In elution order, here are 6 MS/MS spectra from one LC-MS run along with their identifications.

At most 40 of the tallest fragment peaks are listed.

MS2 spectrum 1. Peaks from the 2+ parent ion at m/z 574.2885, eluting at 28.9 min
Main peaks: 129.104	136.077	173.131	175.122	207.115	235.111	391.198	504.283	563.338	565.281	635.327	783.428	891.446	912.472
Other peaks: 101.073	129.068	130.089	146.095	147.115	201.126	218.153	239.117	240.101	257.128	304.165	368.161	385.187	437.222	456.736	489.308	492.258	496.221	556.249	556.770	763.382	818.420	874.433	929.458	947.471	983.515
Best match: QQQQMLSER
Confidence: 99%
Interpreted peaks: prec-H2O^2 at 565.281, LS-CO internal at 173.131, y3 at 391.198, y4 at 504.283, y5 at 635.327, y7 at 891.446, y1 at 175.122, b2-NH3 at 240.101, y6 at 763.382, b3-NH3 at 368.161, b2 at 257.128, b2-H2O at 239.117, b4-NH3 at 496.221, a1 at 101.073, LS internal at 201.126, y2 at 304.165, b3 at 385.187, y7-H2O^2 at 437.222

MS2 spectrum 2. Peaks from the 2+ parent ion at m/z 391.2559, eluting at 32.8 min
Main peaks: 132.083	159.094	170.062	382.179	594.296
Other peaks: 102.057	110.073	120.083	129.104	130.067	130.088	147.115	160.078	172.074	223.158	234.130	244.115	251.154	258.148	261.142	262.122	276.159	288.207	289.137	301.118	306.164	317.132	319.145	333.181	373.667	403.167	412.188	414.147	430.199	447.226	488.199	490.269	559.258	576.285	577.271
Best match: HILGTLK
Confidence: 90%
Interpreted peaks: y1 at 147.115, y1-NH3 at 130.088, immonium H at 110.073, a2 at 223.158, b2 at 251.154

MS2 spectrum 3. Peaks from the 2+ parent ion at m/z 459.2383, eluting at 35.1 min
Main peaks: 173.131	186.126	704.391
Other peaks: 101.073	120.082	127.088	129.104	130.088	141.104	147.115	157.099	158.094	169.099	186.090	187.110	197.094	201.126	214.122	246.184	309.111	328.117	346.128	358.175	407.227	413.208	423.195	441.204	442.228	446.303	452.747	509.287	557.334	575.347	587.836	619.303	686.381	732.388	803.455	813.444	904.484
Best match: NAIDEIDK
Confidence: 90%
Interpreted peaks: y1 at 147.115, y1-NH3 at 130.088, y6 at 732.388, a2 at 158.094, y5 at 619.303, y6-NH3^2 at 358.175, b2 at 186.090

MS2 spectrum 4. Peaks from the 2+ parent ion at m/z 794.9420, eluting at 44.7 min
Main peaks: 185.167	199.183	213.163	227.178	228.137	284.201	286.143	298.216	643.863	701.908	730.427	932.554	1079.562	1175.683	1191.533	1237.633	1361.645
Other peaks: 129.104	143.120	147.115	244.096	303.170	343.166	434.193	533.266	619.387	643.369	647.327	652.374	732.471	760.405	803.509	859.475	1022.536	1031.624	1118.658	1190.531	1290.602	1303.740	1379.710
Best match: ADVQGSVEALSGSLKK
Confidence: 99%
Interpreted peaks: y12 at 1175.683, y9 at 932.554, b3 at 286.143, y14^2 at 701.908, y13-NH3^2 at 643.863, y8 at 803.509, y6 at 619.387, y10 at 1031.624, y11 at 1118.658, y13^2 at 652.374, DVQ internal at 343.166, y1-H2O at 129.104, y1 at 147.115, y13-H2O^2 at 643.369, y7 at 732.471, y13 at 1303.740
Likely interfering peptide: LIAVDENGEIVDGDK (2+), giving b2 at 227.178, b3 at 298.216, y4 at 434.193, y5 at 533.266, y11 at 1190.531

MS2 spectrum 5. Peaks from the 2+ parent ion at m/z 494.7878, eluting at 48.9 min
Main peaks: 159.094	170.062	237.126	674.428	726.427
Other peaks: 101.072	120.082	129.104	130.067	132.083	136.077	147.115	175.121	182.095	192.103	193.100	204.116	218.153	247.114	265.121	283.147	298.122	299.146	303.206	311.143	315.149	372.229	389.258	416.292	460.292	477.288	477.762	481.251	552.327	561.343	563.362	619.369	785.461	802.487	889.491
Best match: WQLTATLR
Confidence: 99%
Interpreted peaks: y6 at 674.428, immonium W at 159.094, y7-NH3 at 785.461, y5 at 561.343, b2-NH3 at 298.122, b2 at 315.149, y7 at 802.487, immonium Q at 101.072, y1 at 175.121, y3 at 389.258, y3-NH3 at 372.229, y4 at 460.292
Likely interfering peptide: TYYFIGVK (2+), giving y1 at 147.115, b2 at 265.121, y3 at 303.206, y4 at 416.292, y5 at 563.362, y6 at 726.427, y7 at 889.491

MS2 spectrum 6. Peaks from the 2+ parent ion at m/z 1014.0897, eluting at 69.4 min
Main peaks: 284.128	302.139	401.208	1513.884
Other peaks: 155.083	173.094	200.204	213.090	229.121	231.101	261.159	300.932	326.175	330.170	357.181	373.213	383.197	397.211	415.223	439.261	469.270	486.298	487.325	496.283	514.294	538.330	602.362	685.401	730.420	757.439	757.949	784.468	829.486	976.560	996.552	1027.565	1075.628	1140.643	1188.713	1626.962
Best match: ATEVIPDIIVFVQDLINK
Confidence: 99%
Interpreted peaks: b4 at 401.208, y13 at 1513.884, b3 at 302.139, b3-H2O at 284.128, a4 at 373.213, b5 at 514.294, y8 at 976.560, a5 at 486.298, b5-H2O at 496.283, y9 at 1075.628, IPD internal at 326.175, y10 at 1188.713, b4-H2O at 383.197, b2 at 173.094, EVIP internal at 439.261, y6 at 730.420, EV internal at 229.121, TEV internal at 330.170, PDIIV internal at 538.330, y7 at 829.486, y2 at 261.159, PD internal at 213.090, b2-H2O at 155.083, PDIIVF internal at 685.401, TE internal at 231.101, y14 at 1626.962, QDL internal at 357.181, y5 at 602.362, y4 at 487.325, y13^2 at 757.439

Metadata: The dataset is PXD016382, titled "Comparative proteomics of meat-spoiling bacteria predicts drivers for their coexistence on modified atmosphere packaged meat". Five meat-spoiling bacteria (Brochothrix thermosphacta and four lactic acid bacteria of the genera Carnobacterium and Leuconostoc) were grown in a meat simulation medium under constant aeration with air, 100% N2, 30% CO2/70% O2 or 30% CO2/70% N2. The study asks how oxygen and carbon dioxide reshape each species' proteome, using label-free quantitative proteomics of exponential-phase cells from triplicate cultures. Conditions of this sample: material: bacterial cells; medium: meat simulation medium; time: exponential growth phase. enzyme=trypsin. Acquired on Q Exactive HF-X with HCD.